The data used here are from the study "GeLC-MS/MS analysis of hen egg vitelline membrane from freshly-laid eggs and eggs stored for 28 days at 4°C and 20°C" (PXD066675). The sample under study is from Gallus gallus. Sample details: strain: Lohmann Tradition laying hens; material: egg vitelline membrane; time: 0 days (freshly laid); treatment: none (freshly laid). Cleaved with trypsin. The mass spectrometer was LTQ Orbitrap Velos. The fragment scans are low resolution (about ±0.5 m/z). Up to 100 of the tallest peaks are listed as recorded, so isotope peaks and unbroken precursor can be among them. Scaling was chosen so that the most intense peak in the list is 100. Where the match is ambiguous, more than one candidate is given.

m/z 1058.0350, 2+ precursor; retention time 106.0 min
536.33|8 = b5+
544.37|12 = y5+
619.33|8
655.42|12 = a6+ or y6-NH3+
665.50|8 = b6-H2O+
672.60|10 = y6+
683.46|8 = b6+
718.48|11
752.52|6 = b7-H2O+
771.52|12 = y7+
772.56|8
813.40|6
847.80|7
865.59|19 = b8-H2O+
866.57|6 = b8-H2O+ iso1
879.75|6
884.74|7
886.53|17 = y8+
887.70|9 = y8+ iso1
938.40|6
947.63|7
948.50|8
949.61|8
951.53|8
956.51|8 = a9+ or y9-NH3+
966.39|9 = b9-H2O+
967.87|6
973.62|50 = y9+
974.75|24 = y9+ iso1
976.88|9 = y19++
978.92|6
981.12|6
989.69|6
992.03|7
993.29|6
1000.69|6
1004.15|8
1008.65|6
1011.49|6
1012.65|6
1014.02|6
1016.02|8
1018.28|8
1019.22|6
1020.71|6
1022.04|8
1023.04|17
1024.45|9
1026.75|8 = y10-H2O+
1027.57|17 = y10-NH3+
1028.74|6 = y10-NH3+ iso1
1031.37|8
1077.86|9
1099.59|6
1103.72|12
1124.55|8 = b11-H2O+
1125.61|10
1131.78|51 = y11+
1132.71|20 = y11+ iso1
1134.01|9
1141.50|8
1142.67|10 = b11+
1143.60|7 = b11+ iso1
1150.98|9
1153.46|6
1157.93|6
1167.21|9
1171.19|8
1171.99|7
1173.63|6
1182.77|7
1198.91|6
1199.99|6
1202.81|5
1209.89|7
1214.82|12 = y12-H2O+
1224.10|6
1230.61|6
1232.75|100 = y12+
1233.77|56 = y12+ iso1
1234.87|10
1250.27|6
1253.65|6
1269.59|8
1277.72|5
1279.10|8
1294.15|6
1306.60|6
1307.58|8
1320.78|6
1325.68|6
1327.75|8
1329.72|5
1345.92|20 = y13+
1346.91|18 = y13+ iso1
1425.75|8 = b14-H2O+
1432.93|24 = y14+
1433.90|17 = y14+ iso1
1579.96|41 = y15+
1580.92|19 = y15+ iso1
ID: YTDGVFSITSASDVQNGLLK, 99%
Modified residues: none
Formula: C93H147N23O33
Calculated monoisotopic mass: 2114.0532 Da
Error: +1.1 ppm
Matched intensity: 59%
Order taken from the database: T2-V5, S10-A11, N16-K20